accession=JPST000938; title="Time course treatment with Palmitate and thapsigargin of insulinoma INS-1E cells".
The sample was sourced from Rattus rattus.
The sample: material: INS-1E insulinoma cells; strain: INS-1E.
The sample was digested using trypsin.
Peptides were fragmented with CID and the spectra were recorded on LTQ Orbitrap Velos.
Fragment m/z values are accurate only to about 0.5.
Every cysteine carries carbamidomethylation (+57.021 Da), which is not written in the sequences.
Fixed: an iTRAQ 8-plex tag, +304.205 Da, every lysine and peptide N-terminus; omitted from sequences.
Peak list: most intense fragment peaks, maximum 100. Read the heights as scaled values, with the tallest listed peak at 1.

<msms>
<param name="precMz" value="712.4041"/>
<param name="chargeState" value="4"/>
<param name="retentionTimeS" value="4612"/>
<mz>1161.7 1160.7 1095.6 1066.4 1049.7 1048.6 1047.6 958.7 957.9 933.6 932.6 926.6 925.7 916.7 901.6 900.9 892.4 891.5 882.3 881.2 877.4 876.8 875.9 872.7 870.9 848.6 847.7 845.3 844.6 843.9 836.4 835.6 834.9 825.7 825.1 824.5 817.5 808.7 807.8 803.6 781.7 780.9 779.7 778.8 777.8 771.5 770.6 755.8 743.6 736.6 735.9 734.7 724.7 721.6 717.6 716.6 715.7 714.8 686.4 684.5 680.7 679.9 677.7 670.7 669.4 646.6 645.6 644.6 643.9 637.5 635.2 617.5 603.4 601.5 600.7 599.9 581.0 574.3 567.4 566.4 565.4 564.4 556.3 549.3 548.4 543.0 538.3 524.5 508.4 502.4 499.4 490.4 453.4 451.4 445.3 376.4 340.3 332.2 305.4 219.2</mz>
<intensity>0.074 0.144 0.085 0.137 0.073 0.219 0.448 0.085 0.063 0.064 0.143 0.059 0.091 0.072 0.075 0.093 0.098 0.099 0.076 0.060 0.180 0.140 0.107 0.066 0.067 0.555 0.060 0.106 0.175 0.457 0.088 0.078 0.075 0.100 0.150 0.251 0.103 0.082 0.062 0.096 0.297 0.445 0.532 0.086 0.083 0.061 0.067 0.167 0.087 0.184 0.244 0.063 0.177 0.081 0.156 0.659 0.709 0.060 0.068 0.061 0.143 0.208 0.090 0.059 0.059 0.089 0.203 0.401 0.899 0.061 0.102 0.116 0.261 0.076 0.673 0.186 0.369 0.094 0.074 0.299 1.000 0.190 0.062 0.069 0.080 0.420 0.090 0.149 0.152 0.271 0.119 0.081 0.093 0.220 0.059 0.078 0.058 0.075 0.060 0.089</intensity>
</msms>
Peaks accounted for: 376.4 -> b(1) | 451.4 -> y(1) | 490.4 -> b(2) | 499.4 -> y(4) 2+ | 508.4 -> y(2) | 543.0 -> y(5) 2+ | 565.4 -> y(3) | 566.4 -> y(3) isotope | 581.0 -> b(8) 2+ | 600.7 -> y(6) 2+ or y(12) 3+ | 603.4 -> b(3) | 643.9 -> y(7) 2+ | 679.9 -> b(10)-H2O 2+ | 715.7 -> b(11)-H2O 2+ | 724.7 -> b(11) 2+ | 735.9 -> y(9) 2+ | 770.6 -> y(10)-H2O 2+ | 779.7 -> y(10) 2+ | 803.6 -> b(5) | 824.5 -> b(13) 2+ or y(18) 3+ | 843.9 -> y(11) 2+ | 900.9 -> y(12) 2+ | 925.7 -> b(15) 2+ | 932.6 -> b(6) | 933.6 -> b(6) isotope | 1047.6 -> b(7) | 1048.6 -> b(7) isotope | 1066.4 -> y(15) 2+ | 1160.7 -> b(8) | 1161.7 -> b(8) isotope
Candidate sequences:
* ANLISEDIESAISDSKGGK (confidence 0.99)
Chemical formula: C101[13C]21H208N31[15N]3O42
Calculated monoisotopic mass: 2845.5801 Da
Protein: Epidermal growth factor receptor kinase substrate 8 (Eps8, F1M3L7)
Measured neutral mass: 2845.587 Da